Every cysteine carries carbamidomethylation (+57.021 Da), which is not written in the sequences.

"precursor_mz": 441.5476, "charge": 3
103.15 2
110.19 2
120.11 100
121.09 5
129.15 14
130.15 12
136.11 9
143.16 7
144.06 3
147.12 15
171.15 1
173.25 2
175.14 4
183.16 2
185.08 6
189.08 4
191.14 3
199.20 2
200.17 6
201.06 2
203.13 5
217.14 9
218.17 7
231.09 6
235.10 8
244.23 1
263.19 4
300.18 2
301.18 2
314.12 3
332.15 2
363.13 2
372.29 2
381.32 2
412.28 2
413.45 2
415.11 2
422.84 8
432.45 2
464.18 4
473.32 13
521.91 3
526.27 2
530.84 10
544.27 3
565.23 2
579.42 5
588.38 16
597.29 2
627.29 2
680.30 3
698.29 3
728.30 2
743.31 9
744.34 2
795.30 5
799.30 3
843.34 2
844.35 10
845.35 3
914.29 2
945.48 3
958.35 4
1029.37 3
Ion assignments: 147.12 y(1); 191.14 y(3)(2+); 544.27 y(4); 743.31 y(6); 844.35 y(7); 422.84 y(7)(2+); 945.48 y(8); 473.32 y(8)(2+); 530.84 y(9)(2+); 588.38 y(10)(2+); 263.19 b(2); 129.15 y(1)-H2O; 200.17 y(2)-H2O; 526.27 y(4)-H2O; 235.10 a(2); 120.11 imm(F); 136.11 imm(Y); 744.34 y(6) M+1; 845.35 y(7) M+1
Best hit: FDDTTGK[+14.0157]YYAK
Estimated confidence: high
Not ruled out: n/a
Modifications: methylation on K7; Molecular formula: C61H87N13O20; Mass error: +1.5 ppm; Backbone bonds with an ion: 8 of 10; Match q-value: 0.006; Stretches of unproven order: G6-K7, Y9-A10

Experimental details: The material is from Salmonella phage SPN3US. Protease: trypsin. Instrument: Orbitrap Fusion Lumos. Low-resolution MS/MS; allow 0.5 m/z on fragment masses.